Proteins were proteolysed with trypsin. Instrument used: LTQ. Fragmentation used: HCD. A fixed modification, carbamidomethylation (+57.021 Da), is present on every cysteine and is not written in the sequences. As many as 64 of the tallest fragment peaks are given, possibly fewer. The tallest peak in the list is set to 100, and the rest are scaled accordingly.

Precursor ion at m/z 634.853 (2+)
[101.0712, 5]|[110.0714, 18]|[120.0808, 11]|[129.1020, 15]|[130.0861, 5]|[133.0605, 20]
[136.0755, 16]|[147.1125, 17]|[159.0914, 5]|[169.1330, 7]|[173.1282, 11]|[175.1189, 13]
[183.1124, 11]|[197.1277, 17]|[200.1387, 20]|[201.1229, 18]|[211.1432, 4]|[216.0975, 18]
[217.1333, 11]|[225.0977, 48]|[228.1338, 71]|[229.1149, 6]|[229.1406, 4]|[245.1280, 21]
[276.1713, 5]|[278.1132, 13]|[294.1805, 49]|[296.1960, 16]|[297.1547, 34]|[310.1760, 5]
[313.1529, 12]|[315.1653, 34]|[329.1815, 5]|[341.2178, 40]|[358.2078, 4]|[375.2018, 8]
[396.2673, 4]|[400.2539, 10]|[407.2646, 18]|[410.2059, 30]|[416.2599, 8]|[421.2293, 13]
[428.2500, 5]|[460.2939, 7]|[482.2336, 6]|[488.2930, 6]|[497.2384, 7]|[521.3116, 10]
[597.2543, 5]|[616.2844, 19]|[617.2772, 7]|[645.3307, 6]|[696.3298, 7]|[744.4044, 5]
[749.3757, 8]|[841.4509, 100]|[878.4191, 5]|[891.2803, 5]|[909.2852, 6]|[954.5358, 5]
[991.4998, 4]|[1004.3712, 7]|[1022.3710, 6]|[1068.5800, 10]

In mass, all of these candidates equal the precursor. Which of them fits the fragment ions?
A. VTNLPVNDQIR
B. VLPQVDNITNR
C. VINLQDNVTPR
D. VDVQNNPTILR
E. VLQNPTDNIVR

A; VTNLPVNDQIR. The counts of b and y ions that match are 11 for A, 1 for B, 1 for C, 1 for D and 2 for E.

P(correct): 99%
Fragment ions: imm Q (101.0712), a2 (173.1282), y1 (175.1189), b2-H2O (183.1124), b2 (201.1229), b3-H2O (297.1547), b3 (315.1653), int. TNL (329.1815), a4 (400.2539), y3 (416.2599), y7(2+) (421.2293), b4 (428.2500), y5 (645.3307), y6 (744.4044), y7 (841.4509), y8 (954.5358), y9 (1068.5800)